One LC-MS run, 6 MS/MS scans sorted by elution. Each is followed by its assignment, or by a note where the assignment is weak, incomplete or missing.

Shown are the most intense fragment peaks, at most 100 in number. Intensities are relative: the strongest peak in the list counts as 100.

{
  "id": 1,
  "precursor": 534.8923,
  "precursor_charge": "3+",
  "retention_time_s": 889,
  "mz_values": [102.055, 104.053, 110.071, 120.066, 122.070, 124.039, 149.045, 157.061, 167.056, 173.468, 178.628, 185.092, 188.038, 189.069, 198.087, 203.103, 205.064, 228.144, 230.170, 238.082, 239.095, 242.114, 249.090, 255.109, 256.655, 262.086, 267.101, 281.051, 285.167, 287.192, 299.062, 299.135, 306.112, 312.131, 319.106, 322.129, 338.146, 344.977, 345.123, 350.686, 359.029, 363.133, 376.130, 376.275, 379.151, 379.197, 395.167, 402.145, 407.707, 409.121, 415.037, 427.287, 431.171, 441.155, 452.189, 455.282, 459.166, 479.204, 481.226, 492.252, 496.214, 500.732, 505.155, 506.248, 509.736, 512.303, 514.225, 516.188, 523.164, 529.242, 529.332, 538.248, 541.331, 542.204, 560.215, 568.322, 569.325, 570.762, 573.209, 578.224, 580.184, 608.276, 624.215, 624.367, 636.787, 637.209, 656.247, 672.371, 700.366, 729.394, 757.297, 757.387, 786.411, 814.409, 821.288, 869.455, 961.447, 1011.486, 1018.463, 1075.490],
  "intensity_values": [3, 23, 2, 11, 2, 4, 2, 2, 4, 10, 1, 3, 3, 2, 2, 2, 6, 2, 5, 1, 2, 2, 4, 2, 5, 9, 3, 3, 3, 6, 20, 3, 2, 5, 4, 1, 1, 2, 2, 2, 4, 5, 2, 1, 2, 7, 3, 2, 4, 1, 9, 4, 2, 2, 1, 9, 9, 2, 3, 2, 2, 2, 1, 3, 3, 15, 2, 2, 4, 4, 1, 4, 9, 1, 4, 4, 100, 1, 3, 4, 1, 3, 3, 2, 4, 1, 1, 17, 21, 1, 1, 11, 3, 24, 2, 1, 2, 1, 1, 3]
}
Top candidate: (tmt)-GPAGGMGGM(ox)GGMGGMM with an M+2 precursor
Estimated confidence: near certain, 99%
Molecular formula: C59[13C]4H106N17[15N]O20S5 | Share of listed intensity explained: 53% | From protein: Mitochondrial heat shock protein 60-like protein (CTHT_0006080, G0RYB3) | Residues whose order the peaks leave open: P2-A3, M12-M16
Fragment ions: M immonium (104.053) | int(GM) (189.069) | int(GM(ox)) (205.064) | cleaved tag (230.170) | int(GGM(ox)) (262.086) | b1 (287.192) | int(GGM(ox)G) (319.106) | a3 (427.287) | b3 (455.282) | b4 (512.303) | a5 (541.331) | b5 (569.325) | a6 (672.371) | b6 (700.366) | a7 (729.394) | b7 (757.387) | a8 (786.411) | b8 (814.409) | b9 (961.447) | b11-CH4SO (1011.486) | b10 (1018.463) | b11 (1075.490)

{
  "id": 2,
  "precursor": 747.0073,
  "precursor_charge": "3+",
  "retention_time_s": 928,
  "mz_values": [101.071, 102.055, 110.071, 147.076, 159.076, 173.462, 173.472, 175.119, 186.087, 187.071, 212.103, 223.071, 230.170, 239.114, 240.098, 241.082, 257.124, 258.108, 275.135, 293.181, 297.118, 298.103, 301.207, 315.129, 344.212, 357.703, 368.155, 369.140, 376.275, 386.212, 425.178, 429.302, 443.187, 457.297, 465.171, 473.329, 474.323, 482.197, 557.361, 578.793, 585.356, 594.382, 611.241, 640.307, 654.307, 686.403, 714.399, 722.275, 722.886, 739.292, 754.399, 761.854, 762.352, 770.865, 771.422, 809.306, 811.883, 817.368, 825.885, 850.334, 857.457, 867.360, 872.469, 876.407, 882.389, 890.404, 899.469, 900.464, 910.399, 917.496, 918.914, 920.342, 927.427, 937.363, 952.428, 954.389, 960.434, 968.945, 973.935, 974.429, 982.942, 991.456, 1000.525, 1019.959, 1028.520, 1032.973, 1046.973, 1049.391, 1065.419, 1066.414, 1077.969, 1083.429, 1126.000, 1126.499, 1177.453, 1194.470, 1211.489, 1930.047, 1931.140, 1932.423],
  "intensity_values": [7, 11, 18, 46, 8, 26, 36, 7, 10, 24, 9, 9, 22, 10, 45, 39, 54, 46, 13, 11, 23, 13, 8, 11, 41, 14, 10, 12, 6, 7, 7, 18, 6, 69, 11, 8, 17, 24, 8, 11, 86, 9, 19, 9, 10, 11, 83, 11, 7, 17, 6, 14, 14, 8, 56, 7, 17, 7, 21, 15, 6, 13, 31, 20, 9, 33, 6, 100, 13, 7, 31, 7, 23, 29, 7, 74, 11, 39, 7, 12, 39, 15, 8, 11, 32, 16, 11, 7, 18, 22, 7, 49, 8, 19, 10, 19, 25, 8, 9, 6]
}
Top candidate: none found

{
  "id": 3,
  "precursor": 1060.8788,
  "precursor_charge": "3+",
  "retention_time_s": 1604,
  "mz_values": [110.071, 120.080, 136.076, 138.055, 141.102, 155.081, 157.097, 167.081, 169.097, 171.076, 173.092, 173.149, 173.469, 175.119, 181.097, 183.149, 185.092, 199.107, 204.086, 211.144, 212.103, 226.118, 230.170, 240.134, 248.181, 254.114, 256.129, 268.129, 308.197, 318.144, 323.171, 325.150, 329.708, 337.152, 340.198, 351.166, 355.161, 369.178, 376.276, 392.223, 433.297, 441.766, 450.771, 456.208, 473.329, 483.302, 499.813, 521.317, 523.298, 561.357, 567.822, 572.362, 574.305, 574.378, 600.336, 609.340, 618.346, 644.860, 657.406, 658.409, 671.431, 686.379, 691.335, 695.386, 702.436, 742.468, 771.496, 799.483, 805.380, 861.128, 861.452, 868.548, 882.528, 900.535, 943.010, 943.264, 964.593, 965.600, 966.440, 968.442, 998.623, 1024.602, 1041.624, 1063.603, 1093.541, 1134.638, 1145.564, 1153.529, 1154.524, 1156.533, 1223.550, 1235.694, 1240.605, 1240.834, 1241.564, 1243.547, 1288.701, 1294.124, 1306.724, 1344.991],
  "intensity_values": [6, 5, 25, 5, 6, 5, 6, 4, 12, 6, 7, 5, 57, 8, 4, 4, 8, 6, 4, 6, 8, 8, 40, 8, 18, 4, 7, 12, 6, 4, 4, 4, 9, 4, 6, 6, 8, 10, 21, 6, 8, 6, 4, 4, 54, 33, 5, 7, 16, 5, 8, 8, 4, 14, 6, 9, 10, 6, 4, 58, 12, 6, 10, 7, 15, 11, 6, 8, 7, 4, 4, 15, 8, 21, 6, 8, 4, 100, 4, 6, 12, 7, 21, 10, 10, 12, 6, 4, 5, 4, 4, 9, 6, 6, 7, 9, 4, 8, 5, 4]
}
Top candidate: (tmt)-DGATNN(deam)YSTSPTSSTPSTTLPPLPQGK(tmt) with an M+2 precursor
Estimated confidence: toss-up, 50%
Also possible: (tmt)-DGATN(deam)NYSTSPTSSTPSTTLPPLPQGK(tmt) with an M+2 precursor - toss-up, 40%
From protein: Putative polyadenylation factor (CTHT_0057470, G0SCJ6)
Fragment ions under the best match: Y immonium (136.076) | cleaved tag (230.170) | int(LPP) (308.197) | y4^2 (329.708) | y1 (376.276) | y2 (433.297) | y7^2 (483.302) | y3 (561.357) | b4 (574.305) | y4 (658.409) | y5 (771.496) | y6 (868.548) | y7 (965.600) | b7 (966.440) | b9 (1154.524) | b10-H2O (1223.550)

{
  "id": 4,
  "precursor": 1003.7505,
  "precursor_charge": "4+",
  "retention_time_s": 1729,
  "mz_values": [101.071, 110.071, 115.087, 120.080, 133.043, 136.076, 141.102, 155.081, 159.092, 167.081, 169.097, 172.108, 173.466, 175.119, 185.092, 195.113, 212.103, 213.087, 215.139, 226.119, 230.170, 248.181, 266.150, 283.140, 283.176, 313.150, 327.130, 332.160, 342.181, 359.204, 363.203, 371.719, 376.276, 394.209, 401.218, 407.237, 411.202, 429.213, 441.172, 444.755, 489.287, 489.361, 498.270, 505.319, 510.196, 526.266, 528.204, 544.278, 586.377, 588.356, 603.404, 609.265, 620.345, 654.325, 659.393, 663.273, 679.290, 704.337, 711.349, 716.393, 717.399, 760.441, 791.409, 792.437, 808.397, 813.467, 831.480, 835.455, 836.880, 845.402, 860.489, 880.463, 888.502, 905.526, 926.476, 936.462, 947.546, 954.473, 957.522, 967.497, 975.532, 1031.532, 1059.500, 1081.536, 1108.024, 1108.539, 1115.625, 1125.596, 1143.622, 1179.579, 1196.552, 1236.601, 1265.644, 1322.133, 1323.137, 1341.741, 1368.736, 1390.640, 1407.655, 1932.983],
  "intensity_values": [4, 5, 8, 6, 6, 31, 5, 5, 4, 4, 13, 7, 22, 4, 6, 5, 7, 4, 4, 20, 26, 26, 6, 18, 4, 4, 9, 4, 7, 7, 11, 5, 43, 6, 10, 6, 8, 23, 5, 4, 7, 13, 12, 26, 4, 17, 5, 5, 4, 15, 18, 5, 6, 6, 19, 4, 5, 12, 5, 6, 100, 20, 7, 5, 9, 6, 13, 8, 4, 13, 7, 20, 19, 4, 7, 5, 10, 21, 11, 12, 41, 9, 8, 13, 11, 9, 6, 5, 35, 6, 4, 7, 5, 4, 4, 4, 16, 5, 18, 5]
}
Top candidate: (tmt)-TASVATAGSPAPQPPFSPPPAYPGQPNDNSYPDEK(tmt) with an M+1 precursor
Estimated confidence: near certain, 99%
Molecular formula: C174[13C]8H270N42[15N]2O58 | Share of listed intensity explained: 69% | From protein: Altered inheritance of mitochondria protein 24, mitochondrial (CTHT_0051310, G0SDC7) | Residues whose order the peaks leave open: T1-S3, P10-A11, P12-Q13, P14-S17, P19-Y22, P23-Q25, P26-D28
Fragment ions: Q immonium (101.071) | F immonium (120.080) | Y immonium (136.076) | int(PA-CO) (141.102) | int(PG) (155.081) | int(SP-H2O) (167.081) | int(PA) (169.097) | int(SP) (185.092) | int(PP) (195.113) | int(PN) (212.103) | int(PD) (213.087) | int(PQ) (226.119) | cleaved tag (230.170) | int(PAP) (266.150) | int(PGQ) (283.140) | int(AGSP) (313.150) | int(PND) (327.130) | int(PFS) (332.160) | int(PPF) (342.181) | y4^2 (359.204) | int(PPPA) (363.203) | y1 (376.276) | int(PAPQ) (394.209) | int(PPFS) (429.213) | int(PNDN) (441.172) | b3 (489.287) | y2 (505.319) | int(PPFSP) (526.266) | int(PNDNS) (528.204) | b4 (588.356) | int(PGQPND) (609.265) | y3 (620.345) | int(PQPPFS) (654.325) | b5 (659.393) | y10^2 (704.337) | y4 (717.399) | b6 (760.441) | b7-H2O (813.467) | b7 (831.480) | y13-NH3^2 (836.880) | y13^2 (845.402) | y5 (880.463) | b8 (888.502) | b9-H2O (957.522) | y6 (967.497) | b9 (975.532) | y17^2 (1059.500) | y7 (1081.536) | y18^2 (1108.024) | a11 (1115.625) | b11 (1143.622) | y22^2 (1322.133) | b13 (1368.736) | y10-NH3 (1390.640) | y10 (1407.655)

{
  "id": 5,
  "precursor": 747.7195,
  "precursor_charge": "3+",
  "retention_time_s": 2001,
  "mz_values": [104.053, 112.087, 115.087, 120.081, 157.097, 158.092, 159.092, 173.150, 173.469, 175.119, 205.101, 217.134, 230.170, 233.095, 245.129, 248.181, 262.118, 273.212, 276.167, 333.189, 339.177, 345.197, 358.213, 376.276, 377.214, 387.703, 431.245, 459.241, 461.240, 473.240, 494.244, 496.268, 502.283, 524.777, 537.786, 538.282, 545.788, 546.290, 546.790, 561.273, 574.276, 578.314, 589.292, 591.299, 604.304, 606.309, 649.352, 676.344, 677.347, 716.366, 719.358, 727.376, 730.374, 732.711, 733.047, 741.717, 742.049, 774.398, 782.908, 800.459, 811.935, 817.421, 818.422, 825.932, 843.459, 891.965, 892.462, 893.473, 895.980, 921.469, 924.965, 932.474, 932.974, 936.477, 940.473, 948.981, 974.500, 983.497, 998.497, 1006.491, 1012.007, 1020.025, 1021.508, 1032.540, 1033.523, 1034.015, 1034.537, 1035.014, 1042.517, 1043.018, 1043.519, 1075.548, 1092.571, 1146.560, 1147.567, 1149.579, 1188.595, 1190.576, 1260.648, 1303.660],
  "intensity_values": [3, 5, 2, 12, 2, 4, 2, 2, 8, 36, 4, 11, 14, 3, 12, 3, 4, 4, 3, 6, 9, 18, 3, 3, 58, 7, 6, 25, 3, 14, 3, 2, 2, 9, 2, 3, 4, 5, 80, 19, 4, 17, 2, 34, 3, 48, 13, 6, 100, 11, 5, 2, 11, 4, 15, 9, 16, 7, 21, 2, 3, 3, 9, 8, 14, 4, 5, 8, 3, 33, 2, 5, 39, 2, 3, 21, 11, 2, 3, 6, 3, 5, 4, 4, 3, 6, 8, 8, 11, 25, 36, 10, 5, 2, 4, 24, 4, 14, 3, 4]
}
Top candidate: (tmt)-DNFAPFIDTMLRPN(deam)TTR with an M+2 precursor
Estimated confidence: very likely, 90%
Molecular formula: C96[13C]4H156N25[15N]O30S | Share of listed intensity explained: 50% | From protein: Kelch repeat-containing protein (CTHT_0037860, G0S878) | Residues whose order the peaks leave open: I7-D8, T9-R12, P13-N14
Fragment ions: M immonium (104.053) | R-NH3 immonium (112.087) | F immonium (120.081) | y1-NH3 (158.092) | y1 (175.119) | cleaved tag (230.170) | y2 (276.167) | b1 (345.197) | int(PFI) (358.213) | y3 (377.214) | a2 (431.245) | b2 (459.241) | int(PFID) (473.240) | int(TMLR) (502.283) | y9^2 (545.788) | y9^2 13C (546.290) | y9^2 13C2 (546.790) | a3 (578.314) | y5 (589.292) | b3 (606.309) | a4 (649.352) | b4 (677.347) | b5 (774.398) | y14^2 (817.421) | b12^2 (825.932) | a6 (893.473) | b6 (921.469) | b8 (1149.579)

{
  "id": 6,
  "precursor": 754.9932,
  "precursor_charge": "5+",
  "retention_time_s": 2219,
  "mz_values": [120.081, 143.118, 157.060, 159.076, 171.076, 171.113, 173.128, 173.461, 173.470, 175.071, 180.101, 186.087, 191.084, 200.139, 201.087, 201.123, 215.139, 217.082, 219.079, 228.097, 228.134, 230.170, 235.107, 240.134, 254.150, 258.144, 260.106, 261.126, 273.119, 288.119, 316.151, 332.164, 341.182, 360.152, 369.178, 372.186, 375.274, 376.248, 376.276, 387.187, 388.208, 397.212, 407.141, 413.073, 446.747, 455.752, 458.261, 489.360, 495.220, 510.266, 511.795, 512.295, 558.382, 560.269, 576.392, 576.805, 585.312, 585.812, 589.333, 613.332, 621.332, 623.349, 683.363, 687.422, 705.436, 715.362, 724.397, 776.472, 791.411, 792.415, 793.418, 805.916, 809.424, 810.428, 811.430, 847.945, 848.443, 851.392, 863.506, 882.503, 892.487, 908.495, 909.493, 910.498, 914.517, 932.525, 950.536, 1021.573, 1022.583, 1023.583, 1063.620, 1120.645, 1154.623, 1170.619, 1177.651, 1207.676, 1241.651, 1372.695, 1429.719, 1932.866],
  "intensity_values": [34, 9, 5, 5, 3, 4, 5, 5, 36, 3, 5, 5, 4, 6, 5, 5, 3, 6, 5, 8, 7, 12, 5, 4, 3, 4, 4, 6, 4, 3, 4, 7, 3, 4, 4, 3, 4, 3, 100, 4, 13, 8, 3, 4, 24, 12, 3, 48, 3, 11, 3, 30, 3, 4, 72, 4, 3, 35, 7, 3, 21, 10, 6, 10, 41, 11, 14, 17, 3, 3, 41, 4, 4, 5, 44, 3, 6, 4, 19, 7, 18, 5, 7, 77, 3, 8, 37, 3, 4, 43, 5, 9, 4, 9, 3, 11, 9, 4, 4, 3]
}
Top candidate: (tmt)-YN(deam)LTSVLM(ox)AMGITDVFSSSANLSGISSAESLK(tmt) with an M+2 precursor
Estimated confidence: very likely, 90%
Molecular formula: C158[13C]8H272N36[15N]2O56S2 | Share of listed intensity explained: 60% | From protein: Ovalbumin (SERPINB14, P01012) | Residues whose order the peaks leave open: Y1-S5, M8-L22
Fragment ions: F immonium (120.081) | cleaved tag (230.170) | int(LSG-H2O) (240.134) | int(LSG) (258.144) | int(AMG) (260.106) | int(SAN) (273.119) | int(SAE) (288.119) | int(TDV) (316.151) | int(LM(ox)A) (332.164) | int(SSAN) (360.152) | int(NLSG) (372.186) | y1 (376.276) | int(GITD) (387.187) | int(M(ox)AMG) (407.141) | y2 (489.360) | y3-H2O (558.382) | y3 (576.392) | y4-H2O (687.422) | y4 (705.436) | y5 (776.472) | b5-H2O (791.411) | b5-H2O 13C (792.415) | b5-H2O 13C2 (793.418) | b5 (809.424) | b5 13C (810.428) | b5 13C2 (811.430) | y6 (863.506) | b6 (908.495) | b6 13C (909.493) | b6 13C2 (910.498) | y7-H2O (932.525) | y7 (950.536) | b7 (1021.573) | b7 13C (1022.583) | b7 13C2 (1023.583) | y8 (1063.620) | y9 (1120.645) | y10 (1207.676)

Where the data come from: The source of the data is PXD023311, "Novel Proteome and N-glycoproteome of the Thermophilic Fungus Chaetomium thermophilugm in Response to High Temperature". Species sampled: Thermochaetoides thermophila. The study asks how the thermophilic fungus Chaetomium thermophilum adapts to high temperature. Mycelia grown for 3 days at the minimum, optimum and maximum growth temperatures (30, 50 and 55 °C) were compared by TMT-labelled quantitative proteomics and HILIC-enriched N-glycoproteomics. Enzyme: trypsin. For these measurements the instrument was Q Exactive Plus and fragmentation was done by HCD.